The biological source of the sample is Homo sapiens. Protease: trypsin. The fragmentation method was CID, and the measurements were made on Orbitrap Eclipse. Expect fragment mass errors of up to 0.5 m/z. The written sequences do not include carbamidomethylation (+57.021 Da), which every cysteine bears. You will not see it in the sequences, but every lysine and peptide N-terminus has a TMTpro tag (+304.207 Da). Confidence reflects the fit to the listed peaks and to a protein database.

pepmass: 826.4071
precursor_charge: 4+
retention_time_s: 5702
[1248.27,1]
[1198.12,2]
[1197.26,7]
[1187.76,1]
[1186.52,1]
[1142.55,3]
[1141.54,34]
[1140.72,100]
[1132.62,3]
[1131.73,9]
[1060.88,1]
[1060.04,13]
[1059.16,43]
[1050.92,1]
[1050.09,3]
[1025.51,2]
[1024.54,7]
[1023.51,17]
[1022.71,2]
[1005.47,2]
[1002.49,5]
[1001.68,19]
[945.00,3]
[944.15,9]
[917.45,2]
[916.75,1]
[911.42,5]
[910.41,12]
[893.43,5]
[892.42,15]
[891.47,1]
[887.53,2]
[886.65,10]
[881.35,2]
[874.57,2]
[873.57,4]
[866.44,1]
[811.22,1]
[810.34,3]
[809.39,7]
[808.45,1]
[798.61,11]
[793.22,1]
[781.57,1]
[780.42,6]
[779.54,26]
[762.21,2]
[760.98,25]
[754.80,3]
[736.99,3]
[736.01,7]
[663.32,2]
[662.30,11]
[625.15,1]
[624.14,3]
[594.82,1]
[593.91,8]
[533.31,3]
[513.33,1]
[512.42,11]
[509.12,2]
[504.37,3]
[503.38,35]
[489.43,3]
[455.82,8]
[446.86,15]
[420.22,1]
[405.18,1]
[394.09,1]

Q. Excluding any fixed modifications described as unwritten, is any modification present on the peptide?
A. The answer is no.

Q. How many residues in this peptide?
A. It has 25 residues.

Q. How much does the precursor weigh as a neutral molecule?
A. Applying (m/z − 1.00728) × 4 yields 3301.599 Da.

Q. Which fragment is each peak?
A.
ion	m/z
y12^2+	736.01
y13^2+ +S	779.54
y15^2+ +DV	886.65
y16^2+ +D	944.15
y17^2+ +D	1001.68
y18^2+ +D	1059.16
y19^2+ +Y	1140.72
y19^3+	760.98
y20^2+ +I	1197.26
y20^3+	798.61
b2 +DL	533.31
b3 +E	662.30
b4 +F	809.39
b5 +T	910.41
b6 +I	1023.51
b6^2+	512.42
b12^2+	873.57
y18-H2O^2+	1050.09
y19-H2O^2+	1131.73
b5-H2O	892.42
b3 isotope	663.32
b4 isotope	810.34
b5-H2O isotope	893.43
b5 isotope	911.42
b6 isotope	1024.54

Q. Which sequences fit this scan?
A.
1. DLEFTIYDDDDVSPFLEGLEERPQR, very strong

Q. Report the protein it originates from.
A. Proteasome subunit alpha type-1 (PSMA1, P25786), residues 218 to 242.

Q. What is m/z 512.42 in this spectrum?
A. m/z 512.42 represents b6^2+, namely the first 6 residues (DLEFTI), charge 2+.